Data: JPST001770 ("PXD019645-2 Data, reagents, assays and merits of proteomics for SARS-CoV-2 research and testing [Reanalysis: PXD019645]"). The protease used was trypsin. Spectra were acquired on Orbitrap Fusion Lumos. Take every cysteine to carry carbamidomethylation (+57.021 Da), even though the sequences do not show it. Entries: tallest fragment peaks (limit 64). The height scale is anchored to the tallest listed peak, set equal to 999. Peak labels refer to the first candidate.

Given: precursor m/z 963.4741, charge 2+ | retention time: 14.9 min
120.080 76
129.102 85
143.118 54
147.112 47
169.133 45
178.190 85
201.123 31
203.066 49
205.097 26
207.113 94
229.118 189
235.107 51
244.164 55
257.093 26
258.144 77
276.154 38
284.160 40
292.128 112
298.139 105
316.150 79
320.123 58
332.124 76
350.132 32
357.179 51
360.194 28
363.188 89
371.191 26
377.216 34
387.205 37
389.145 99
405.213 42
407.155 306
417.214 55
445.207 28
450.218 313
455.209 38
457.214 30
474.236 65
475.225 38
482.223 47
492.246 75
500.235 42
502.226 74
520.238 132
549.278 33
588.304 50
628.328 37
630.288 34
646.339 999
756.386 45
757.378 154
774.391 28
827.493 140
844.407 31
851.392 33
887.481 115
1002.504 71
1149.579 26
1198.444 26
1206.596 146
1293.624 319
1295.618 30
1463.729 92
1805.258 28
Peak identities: 120.080 [imm(F)], 129.102 [y1-H2O], 147.112 [y1], 201.123 [a2], 203.066 [internal DS], 205.097 [internal FG], 207.113 [internal SF-CO], 229.118 [b2], 235.107 [internal SF], 258.144 [y2-H2O], 276.154 [y2], 284.160 [internal PVS], 292.128 [internal SFG], 298.139 [b3-H2O], 316.150 [b3], 320.123 [internal GFD], 332.124 [internal DSF-H2O], 350.132 [internal DSF], 357.179 [internal DLQ], 363.188 [y3], 371.191 [internal PVSS], 405.213 [internal SFGI], 407.155 [internal DSFG], 445.207 [b4-H2O], 450.218 [y4], 492.246 [a5], 500.235 [internal PVSSE], 502.226 [b5-H2O], 520.238 [b5], 549.278 [y5], 628.328 [y6-H2O], 646.339 [y6], 756.386 [y7-H2O], 757.378 [y7-NH3], 774.391 [y7], 887.481 [y8], 1002.504 [y9], 1149.579 [y10], 1206.596 [y11], 1293.624 [y12], 1463.729 [y14]
Best match: IDSFGISGFDLQPVSSEK 0.99
Modifications: none | Chemical formula: C86H132N20O30 | Calculated mass: 1924.9418 Da | Mass error: -4.2 ppm | Cleavages seen: 16 of 17 | Order not fixed by the main ion series: I1-D2